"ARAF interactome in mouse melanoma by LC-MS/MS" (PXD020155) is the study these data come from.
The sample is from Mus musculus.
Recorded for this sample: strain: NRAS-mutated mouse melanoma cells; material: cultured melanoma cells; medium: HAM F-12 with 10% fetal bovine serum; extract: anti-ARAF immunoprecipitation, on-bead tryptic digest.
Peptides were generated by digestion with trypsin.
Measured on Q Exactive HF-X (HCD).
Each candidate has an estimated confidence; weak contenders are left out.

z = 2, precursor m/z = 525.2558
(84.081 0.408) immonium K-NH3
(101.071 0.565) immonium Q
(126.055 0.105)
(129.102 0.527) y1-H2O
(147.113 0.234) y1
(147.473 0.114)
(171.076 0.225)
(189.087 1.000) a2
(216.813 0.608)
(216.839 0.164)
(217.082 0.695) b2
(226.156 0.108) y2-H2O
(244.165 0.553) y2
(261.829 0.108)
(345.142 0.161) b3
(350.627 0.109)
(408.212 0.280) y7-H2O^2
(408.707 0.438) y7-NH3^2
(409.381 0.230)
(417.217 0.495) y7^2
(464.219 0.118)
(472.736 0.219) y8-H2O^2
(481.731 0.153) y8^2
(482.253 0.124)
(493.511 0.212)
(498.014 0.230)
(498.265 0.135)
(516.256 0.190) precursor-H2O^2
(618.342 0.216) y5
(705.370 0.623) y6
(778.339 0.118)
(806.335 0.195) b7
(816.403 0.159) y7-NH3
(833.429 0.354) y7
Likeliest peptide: SEQSSRMPK [0.99]
Elemental formula: C41H72N14O16S
Error: -0.1 ppm
Intensity explained: 74%
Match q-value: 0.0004
Organism: Mus musculus